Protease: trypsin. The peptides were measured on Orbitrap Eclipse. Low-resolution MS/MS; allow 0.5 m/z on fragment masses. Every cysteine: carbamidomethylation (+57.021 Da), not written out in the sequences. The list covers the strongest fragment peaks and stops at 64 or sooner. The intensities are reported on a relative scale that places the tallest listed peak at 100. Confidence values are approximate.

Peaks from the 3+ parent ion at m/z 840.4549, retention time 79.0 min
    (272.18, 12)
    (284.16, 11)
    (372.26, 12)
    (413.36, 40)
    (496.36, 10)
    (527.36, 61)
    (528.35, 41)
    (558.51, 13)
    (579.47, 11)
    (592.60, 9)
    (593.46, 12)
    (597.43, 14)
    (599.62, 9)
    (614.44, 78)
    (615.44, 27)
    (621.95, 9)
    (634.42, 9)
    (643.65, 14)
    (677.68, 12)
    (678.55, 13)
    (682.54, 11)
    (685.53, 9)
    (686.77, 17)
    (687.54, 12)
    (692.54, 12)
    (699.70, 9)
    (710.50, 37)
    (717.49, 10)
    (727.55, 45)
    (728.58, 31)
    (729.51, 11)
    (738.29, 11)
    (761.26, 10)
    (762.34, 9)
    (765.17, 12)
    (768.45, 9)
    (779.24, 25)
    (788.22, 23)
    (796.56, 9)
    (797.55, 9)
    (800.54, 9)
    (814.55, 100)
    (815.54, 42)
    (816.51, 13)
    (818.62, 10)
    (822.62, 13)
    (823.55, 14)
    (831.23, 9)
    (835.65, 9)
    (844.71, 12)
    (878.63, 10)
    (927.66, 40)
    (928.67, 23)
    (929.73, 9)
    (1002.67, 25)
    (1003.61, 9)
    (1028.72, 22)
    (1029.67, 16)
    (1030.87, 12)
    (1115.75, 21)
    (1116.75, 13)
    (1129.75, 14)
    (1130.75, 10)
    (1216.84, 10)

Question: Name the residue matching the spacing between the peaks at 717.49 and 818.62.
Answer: Measured gap 101.13 versus residue mass 101.05: a match to threonine (T).

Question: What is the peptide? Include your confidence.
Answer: {"ASPNPHLTALLSTSTTLSLSPASPR": "99%"}

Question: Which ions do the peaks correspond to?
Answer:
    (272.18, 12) [y2]
    (284.16, 11) [n/a]
    (372.26, 12) [n/a]
    (413.36, 40) [y4-NH3]
    (496.36, 10) [n/a]
    (527.36, 61) [y5]
    (528.35, 41) [n/a]
    (558.51, 13) [b11++]
    (579.47, 11) [n/a]
    (592.60, 9) [n/a]
    (593.46, 12) [n/a]
    (597.43, 14) [y6-NH3]
    (599.62, 9) [n/a]
    (614.44, 78) [y6]
    (615.44, 27) [y6 iso1]
    (621.95, 9) [n/a]
    (634.42, 9) [n/a]
    (643.65, 14) [b13-H2O++]
    (677.68, 12) [n/a]
    (678.55, 13) [n/a]
    (682.54, 11) [n/a]
    (685.53, 9) [n/a]
    (686.77, 17) [n/a]
    (687.54, 12) [n/a]
    (692.54, 12) [n/a]
    (699.70, 9) [n/a]
    (710.50, 37) [y7-NH3]
    (717.49, 10) [b7]
    (727.55, 45) [y7]
    (728.58, 31) [n/a]
    (729.51, 11) [n/a]
    (738.29, 11) [n/a]
    (761.26, 10) [n/a]
    (762.34, 9) [n/a]
    (765.17, 12) [n/a]
    (768.45, 9) [n/a]
    (779.24, 25) [n/a]
    (788.22, 23) [b16-H2O++ or y23+++]
    (796.56, 9) [y8-H2O]
    (797.55, 9) [n/a]
    (800.54, 9) [b8-H2O]
    (814.55, 100) [y8]
    (815.54, 42) [y8 iso1]
    (816.51, 13) [n/a]
    (818.62, 10) [b8]
    (822.62, 13) [n/a]
    (823.55, 14) [n/a]
    (831.23, 9) [n/a]
    (835.65, 9) [n/a]
    (844.71, 12) [b17-H2O++]
    (878.63, 10) [n/a]
    (927.66, 40) [y9]
    (928.67, 23) [y9 iso1]
    (929.73, 9) [n/a]
    (1002.67, 25) [b10]
    (1003.61, 9) [b10 iso1]
    (1028.72, 22) [y10]
    (1029.67, 16) [y10 iso1]
    (1030.87, 12) [n/a]
    (1115.75, 21) [b11]
    (1116.75, 13) [b11 iso1]
    (1129.75, 14) [y11]
    (1130.75, 10) [y11 iso1]
    (1216.84, 10) [y12]

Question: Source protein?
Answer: Kinesin motor domain-containing protein (TGME49_267370, S8EYX5), residues 602 to 626.

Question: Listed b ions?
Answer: b7, b8, b10 and b11.